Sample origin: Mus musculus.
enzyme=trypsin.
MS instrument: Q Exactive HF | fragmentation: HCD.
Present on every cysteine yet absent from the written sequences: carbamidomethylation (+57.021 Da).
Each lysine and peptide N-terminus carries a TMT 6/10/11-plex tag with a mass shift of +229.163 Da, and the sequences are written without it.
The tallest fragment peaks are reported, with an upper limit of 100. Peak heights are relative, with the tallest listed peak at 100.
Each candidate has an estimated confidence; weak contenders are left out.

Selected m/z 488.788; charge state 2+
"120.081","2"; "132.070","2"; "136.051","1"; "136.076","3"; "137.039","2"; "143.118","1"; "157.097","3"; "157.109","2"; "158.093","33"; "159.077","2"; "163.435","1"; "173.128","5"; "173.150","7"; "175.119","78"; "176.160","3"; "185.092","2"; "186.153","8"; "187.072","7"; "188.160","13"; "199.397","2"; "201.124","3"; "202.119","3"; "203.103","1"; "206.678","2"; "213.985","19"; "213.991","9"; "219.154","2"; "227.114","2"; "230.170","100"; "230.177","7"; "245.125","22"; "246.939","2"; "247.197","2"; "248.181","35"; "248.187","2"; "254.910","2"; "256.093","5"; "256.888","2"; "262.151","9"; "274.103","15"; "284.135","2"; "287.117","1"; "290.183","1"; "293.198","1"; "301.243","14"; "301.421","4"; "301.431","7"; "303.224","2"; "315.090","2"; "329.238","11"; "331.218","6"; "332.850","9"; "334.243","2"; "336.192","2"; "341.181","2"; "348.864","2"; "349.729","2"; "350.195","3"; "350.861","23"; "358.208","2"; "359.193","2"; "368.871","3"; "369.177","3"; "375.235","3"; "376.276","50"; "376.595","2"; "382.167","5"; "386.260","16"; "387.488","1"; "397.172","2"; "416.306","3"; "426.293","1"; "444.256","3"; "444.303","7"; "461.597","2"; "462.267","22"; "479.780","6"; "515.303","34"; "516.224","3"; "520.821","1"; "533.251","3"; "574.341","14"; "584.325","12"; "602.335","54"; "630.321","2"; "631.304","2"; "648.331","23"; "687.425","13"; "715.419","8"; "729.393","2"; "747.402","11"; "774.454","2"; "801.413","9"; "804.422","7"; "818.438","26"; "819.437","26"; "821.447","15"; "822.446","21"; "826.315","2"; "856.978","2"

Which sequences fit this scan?
VGESLSR
Match probability: 0.99

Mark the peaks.
ion	m/z
whole tag	230.17
y_1	175.12
b_4	602.34
b_3	515.30
y_1-NH3	158.09
y_6	648.33
y_4	462.27
y_2-NH3	245.13
b_2	386.26
int GES	274.10
a_4	574.34
a_1	301.24
a_5	687.43
b_4-H2O	584.33
b_1	329.24
y_2	262.15
b_5	715.42
precursor-H2O(2+)	479.78
int GES-H2O	256.09
y_4-H2O	444.26
y_3	375.24
y_6-NH3	631.30
y_6-H2O	630.32
y_3-NH3	358.21
y_1-H2O	157.11

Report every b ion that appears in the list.
b1, b2, b3, b4 and b5.